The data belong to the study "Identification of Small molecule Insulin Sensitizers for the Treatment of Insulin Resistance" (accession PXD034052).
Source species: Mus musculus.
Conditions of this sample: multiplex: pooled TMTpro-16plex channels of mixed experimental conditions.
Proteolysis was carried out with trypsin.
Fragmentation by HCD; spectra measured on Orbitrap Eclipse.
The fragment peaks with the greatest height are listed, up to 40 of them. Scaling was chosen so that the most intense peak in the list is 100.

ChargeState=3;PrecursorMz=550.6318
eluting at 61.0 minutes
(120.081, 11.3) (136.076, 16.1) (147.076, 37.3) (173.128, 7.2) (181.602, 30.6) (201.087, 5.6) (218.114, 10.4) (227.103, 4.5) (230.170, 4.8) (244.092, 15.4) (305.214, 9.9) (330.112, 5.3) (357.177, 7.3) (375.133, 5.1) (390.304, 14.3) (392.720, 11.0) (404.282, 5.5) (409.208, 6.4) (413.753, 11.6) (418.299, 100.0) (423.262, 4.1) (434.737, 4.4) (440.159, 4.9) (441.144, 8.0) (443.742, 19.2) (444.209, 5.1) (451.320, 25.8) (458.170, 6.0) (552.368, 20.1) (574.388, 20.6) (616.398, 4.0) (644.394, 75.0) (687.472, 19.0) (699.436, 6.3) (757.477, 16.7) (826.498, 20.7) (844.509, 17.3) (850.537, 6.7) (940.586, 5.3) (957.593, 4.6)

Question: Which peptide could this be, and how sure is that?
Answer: (tmtpro)-IPEISIQDMTAQ
Confidence in the match: confident

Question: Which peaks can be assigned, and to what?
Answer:
147.08	y1 +Q
218.11	y2 +A
418.30	b1 +(tmtpro)-I
644.39	b3 +PE
757.48	b4 +I
844.51	b5 +S
957.59	b6 +I
201.09	y2-NH3
826.50	b5-H2O
390.30	a1
616.40	a3
227.10	int. PE
244.09	int. QD
357.18	int. IQD
375.13	int. QDM
444.21	int. SIQD
305.21	tag ion

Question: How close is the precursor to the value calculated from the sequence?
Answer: Computed m/z 550.6295, giving +4.2 ppm error.

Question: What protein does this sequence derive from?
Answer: Filamin-A (Flna, Q8BTM8), residues 2166 to 2177.

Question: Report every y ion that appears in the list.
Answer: y1 and y2.

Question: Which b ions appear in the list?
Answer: b1, b3, b4, b5 and b6.